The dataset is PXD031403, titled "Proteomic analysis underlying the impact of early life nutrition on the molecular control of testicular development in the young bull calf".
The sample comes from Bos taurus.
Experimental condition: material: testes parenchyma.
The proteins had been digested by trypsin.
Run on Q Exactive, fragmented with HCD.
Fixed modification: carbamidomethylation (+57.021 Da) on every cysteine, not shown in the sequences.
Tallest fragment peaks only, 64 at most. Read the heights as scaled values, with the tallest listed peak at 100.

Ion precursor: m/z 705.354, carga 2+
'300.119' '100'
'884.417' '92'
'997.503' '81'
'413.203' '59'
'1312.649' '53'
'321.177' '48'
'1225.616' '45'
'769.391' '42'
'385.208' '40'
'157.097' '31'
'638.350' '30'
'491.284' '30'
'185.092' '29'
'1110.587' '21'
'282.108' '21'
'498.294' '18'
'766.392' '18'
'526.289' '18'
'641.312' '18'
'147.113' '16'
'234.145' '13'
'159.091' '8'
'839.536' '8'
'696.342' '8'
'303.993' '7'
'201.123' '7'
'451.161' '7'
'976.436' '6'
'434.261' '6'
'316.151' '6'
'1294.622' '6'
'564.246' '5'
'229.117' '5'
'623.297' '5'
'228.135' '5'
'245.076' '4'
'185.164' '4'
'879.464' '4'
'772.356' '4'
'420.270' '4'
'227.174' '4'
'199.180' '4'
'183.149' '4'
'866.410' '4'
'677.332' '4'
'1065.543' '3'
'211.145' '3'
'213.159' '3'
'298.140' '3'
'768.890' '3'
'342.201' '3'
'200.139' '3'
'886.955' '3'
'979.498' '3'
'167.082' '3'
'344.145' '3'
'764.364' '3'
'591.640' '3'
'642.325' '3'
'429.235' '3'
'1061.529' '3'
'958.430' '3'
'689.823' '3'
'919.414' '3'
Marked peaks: 147.113 y1 | 234.145 y2 | 321.177 y3 | 434.261 y4 | 491.284 y5 | 638.350 y6 | 769.391 y7 | 884.417 y8 | 997.503 y9 | 1110.587 y10 | 1225.616 y11 | 1312.649 y12 | 185.092 b2 | 300.119 b3 | 413.203 b4 | 526.289 b5 | 641.312 b6 | 772.356 b7 | 919.414 b8 | 976.436 b9 | 866.410 y8-H2O | 979.498 y9-H2O | 167.082 b2-H2O | 282.108 b3-H2O | 623.297 b6-H2O | 958.430 b9-H2O | 157.097 a2 | 385.208 a4 | 498.294 a5 | 696.342 prec-H2O++ | 199.180 int(LL-CO) | 201.123 int(IS) | 227.174 int(LL) | 229.117 int(DL) | 298.140 int(SDL-H2O) | 316.151 int(SDL) | 342.201 int(DLL) | 429.235 int(SDLL) | 451.161 int(DMFG)
Candidate sequences:
1) PSDLLDMFGISSK, probability 0.99
PTMs: none
Protein: Transketolase-like protein 1 (TKTL1, Q2NL26)
Location: 572-584
Taxon: Bos taurus
Measured neutral mass: 1408.693 Da